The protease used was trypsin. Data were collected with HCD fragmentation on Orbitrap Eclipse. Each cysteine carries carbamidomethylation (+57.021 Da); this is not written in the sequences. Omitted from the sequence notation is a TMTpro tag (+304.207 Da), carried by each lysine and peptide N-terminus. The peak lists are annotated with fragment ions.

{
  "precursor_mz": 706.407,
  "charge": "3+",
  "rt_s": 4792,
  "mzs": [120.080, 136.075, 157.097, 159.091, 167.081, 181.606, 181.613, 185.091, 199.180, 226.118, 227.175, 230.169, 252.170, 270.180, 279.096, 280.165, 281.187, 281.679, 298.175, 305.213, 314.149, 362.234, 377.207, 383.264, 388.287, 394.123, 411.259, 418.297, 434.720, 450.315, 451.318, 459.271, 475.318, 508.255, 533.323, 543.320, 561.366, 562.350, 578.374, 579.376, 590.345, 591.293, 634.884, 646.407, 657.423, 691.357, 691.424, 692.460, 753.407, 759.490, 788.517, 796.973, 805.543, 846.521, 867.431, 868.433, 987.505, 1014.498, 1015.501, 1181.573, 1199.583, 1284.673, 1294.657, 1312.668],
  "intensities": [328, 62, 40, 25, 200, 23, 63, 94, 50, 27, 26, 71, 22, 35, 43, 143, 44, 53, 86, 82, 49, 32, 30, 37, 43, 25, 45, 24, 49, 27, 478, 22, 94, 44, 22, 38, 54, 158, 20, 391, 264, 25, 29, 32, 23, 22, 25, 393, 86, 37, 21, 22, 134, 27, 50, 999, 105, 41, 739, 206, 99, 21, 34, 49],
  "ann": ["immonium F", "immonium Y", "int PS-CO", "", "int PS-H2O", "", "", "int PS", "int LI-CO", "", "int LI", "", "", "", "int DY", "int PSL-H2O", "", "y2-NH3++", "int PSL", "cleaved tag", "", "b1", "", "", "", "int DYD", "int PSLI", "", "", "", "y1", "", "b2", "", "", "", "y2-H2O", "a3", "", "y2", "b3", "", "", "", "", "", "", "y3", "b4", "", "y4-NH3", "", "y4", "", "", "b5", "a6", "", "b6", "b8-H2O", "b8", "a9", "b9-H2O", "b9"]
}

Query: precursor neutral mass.
M = (m/z − 1.00728) × 3 = 2116.199 Da.

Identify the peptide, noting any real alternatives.
GIDYDFPSLILQK (0.99)

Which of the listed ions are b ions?
b1, b2, b3, b4, b5, b6, b8 and b9.

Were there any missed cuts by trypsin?
No, none.

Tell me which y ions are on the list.
y1, y2, y3 and y4.